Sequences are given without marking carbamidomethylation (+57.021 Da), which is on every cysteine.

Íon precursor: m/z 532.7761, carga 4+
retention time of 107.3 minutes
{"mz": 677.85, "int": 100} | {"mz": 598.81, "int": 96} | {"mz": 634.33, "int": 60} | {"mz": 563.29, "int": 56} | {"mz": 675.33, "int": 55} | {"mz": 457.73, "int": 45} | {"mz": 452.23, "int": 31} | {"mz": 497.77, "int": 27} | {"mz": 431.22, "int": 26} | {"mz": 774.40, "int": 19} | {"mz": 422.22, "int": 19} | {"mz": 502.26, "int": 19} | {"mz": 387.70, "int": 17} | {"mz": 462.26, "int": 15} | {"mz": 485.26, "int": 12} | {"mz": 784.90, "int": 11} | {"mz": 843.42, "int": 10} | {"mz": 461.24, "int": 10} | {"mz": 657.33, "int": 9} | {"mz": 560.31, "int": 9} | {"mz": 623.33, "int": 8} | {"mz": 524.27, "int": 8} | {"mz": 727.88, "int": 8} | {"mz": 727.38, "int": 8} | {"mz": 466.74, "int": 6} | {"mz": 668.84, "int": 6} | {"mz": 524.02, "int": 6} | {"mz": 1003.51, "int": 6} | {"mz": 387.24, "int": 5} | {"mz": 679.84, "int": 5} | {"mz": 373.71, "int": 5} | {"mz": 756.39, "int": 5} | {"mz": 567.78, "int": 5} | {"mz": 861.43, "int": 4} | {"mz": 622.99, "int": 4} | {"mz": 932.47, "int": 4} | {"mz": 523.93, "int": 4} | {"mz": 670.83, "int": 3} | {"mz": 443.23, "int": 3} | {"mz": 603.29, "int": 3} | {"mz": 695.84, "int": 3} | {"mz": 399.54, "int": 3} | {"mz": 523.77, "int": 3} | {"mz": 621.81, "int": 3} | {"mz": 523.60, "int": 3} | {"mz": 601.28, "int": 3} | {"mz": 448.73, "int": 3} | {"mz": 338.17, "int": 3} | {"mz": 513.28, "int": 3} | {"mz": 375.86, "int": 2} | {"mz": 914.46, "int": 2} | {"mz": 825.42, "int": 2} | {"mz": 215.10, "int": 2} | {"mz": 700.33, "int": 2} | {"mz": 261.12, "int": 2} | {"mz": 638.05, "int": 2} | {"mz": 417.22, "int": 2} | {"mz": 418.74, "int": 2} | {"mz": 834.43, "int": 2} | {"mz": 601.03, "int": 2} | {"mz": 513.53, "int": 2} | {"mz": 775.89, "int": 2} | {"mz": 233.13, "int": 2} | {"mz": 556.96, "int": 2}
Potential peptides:
  PYTVVDVSAAMASEHLGRPK - very strong
Calculated monoisotopic mass: 2127.0783 Da
Bond coverage: 11 of 19
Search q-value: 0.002
Protein: Inactive tyrosine-protein kinase PEAK1 (Peak1, Q69Z38)
Residues: 475-494
Taxon: Mus musculus
Precursor neutral mass: 2127.075 Da
Residues whose order the peaks leave open: P1-Y2, T3-V4, E14-K20
Matched peaks:
m/z 418.74: y7^2
m/z 462.26: y8^2 +S
m/z 497.77: y9^2 +A
m/z 563.29: y10^2 +M
m/z 375.86: y10^3
m/z 598.81: y11^2 +A
m/z 399.54: y11^3
m/z 634.33: y12^2 +A
m/z 677.85: y13^2 +S
m/z 452.23: y13^3
m/z 727.38: y14^2 +V
m/z 485.26: y14^3
m/z 784.90: y15^2 +D
m/z 523.60: y15^3
m/z 834.43: y16^2 +V
m/z 623.33: y18^3 +TV
m/z 261.12: b2 +PY
m/z 461.24: b4 +TV
m/z 560.31: b5 +V
m/z 675.33: b6 +D
m/z 774.40: b7 +V
m/z 861.43: b8 +S
m/z 932.47: b9 +A
m/z 1003.51: b10 +A
m/z 668.84: y13-18^2
m/z 775.89: y15-18^2
m/z 825.42: y16-18^2
m/z 443.23: b4-18
m/z 657.33: b6-18
m/z 756.39: b7-18
m/z 843.42: b8-18
m/z 914.46: b9-18
m/z 233.13: a2
m/z 215.10: int. VD
m/z 523.93: y15^3 M+1
m/z 727.88: y14^2 M+1

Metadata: The material is from Mus musculus. Experimental condition: run type: fraction series; strain: C57BL/6; material: hippocampus; extract: synaptosome fraction; treatment: DSSO cross-linking; fraction: SCX fraction 17. For digestion, trypsin was used. Acquisition: CID on LTQ Orbitrap Elite.